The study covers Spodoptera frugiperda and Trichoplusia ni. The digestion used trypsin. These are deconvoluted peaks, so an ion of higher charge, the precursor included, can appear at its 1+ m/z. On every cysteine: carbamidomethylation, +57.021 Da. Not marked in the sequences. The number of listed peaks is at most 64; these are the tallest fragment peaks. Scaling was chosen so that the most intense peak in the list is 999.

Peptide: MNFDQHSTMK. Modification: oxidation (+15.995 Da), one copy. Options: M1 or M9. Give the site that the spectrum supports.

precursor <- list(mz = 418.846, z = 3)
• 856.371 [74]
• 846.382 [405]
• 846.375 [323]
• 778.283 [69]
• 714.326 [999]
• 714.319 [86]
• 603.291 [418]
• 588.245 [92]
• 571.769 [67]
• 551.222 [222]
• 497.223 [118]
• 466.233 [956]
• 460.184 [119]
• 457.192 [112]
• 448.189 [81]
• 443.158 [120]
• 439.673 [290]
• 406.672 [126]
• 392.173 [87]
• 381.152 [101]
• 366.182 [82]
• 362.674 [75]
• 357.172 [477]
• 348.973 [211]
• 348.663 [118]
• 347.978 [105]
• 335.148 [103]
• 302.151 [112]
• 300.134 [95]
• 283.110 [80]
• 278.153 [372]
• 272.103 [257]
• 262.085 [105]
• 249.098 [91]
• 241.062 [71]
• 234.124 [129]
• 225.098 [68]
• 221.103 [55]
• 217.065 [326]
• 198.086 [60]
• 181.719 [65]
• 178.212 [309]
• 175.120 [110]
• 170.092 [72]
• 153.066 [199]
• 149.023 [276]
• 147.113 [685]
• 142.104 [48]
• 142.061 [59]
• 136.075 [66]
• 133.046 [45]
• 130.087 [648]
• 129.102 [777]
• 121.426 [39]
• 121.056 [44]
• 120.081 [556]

The position is M1, as in M[+15.9949]NFDQHSTMK. Checked against y2 at 278.153, y4 at 466.233 and y5 at 603.291: M1 fits, no fit for M9.

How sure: 99%
Annotated peaks: y1 = 147.113, y2 = 278.153, y4 = 466.233, y5 = 603.291, y5++ = 302.151, y6++ = 366.182, y7 = 846.375, y8++ = 497.223, b2 = 262.085, y1-H2O = 129.102, y1-NH3 = 130.087, y6-NH3 = 714.326, y6-H2O++ = 357.172, b2-CH4SO = 198.086, b4-CH4SO = 460.184, b5-CH4SO = 588.245, HS internal = 225.098, DQH internal = 381.152, imm F = 120.081